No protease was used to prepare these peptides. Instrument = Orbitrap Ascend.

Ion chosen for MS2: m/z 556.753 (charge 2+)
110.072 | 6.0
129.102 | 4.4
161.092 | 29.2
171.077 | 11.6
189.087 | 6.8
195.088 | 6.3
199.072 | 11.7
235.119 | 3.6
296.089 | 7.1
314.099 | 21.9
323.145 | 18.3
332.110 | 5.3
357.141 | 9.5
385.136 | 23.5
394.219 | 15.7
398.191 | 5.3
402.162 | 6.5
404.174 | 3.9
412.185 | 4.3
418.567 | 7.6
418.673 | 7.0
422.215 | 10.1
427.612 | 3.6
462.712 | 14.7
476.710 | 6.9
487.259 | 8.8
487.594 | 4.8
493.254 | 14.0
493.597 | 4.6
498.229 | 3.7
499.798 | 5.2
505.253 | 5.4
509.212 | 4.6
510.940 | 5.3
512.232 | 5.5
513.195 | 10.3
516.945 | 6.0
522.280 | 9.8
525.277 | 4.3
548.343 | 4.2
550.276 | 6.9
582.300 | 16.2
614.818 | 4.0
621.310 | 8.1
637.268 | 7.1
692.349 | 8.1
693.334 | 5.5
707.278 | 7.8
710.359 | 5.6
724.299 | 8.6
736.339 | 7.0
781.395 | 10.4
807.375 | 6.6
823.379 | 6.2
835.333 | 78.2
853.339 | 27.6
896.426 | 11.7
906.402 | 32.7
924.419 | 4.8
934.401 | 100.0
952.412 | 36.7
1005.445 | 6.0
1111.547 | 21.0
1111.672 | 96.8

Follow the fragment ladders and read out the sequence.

The neutral mass is 1111.491 Da for the 2+ precursor at m/z 556.753.

In the y series, reading runs from the C-terminus and begins at water plus a proton (19.018):
y2 161.092: +142.074 = maybe A + A
y ion 525.277: +364.185 = a gap of unknown composition
y ion 582.300: +57.023 = G
y ion 710.359: +128.059 = Q
y ion 781.395: +71.036 = A
y ion 896.426: +115.031 = D
From the last y ion up to MH+: 216.07 = a gap (could be D + T, or E + S, in either order)

From the N-terminus, the b series, with one proton (1.007) as its origin:
b ion 332.110: +331.103 = a gap of unknown composition
b ion 853.339: +521.229 = a gap of unknown composition
b ion 952.412: +99.073 = V
Taking water and the last b ion from MH+ leaves 142.08 = maybe A + A

Across the two ladders, b 853.339 to the complement of y 525.277: 265.11 = a gap (could be H + Q, in either order)

These steps get as far as [216.07]DAQG[265.11]V[142.074], leaving the gaps open.

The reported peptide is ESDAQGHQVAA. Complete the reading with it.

216.07 Da is ES, whose residues add up to 216.075.
265.11 Da is HQ, whose residues add up to 265.117.
142.074 Da is AA, whose residues add up to 142.074.
Total: 1111.489 Da calculated, 1111.491 Da from the precursor.

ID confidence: 99%
Fragment assignments:
* 110.072 = imm(H)
* 161.092 = y2
* 189.087 = a2
* 195.088 = int(GH)
* 199.072 = b2-H2O
* 314.099 = b3-H2O
* 323.145 = int(QGH)
* 332.110 = b3
* 385.136 = b4-H2O
* 402.162 = int(SDAQ)
* 422.215 = int(GHQV)
* 476.710 = b9^2
* 512.232 = b10^2
* 513.195 = b5-H2O
* 525.277 = y5
* 582.300 = y6
* 693.334 = y7-NH3
* 707.278 = b7-H2O
* 710.359 = y7
* 781.395 = y8
* 835.333 = b8-H2O
* 853.339 = b8
* 896.426 = y9
* 924.419 = a9
* 934.401 = b9-H2O
* 952.412 = b9
* 1005.445 = b10-H2O